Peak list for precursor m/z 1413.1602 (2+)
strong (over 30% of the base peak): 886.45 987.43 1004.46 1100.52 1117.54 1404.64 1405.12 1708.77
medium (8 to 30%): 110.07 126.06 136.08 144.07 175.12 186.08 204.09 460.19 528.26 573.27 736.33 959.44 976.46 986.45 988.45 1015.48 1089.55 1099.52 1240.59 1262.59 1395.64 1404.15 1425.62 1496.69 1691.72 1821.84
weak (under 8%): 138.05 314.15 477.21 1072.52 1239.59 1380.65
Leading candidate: QNAYLYNHIPDAYFNDYSRYLGQ - 0.90
Formula: C130H177N33O39
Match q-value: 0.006
Order not shown by the fragments: Q1-A3, L5-H8, P10-D11, F14-D16, Y17-Q23
Annotated peaks:
m/z 1708.77: y14
m/z 1404.64: p-NH3²⁺
m/z 987.43: b8-NH3
m/z 1004.46: b8
m/z 1100.52: b9-NH3
m/z 886.45: y7
m/z 1117.54: b9
m/z 1496.69: y12
m/z 460.19: b4-NH3
m/z 1404.15: p-H2O²⁺
m/z 986.45: b8-H2O
m/z 1691.72: y14-NH3
m/z 573.27: b5-NH3
m/z 1821.84: y15
m/z 136.08: Imm-Y
m/z 1262.59: y10
m/z 1089.55: a9
m/z 528.26: internal LYNH
m/z 736.33: b6-NH3
m/z 110.07: Imm-H
m/z 1099.52: b9-H2O
m/z 1425.62: y11
m/z 314.15: b3
m/z 477.21: b4

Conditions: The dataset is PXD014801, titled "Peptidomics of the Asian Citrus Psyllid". The sample was obtained from Diaphorina citri. Digestion enzyme: none used. The instrument in this experiment was Orbitrap Fusion Lumos.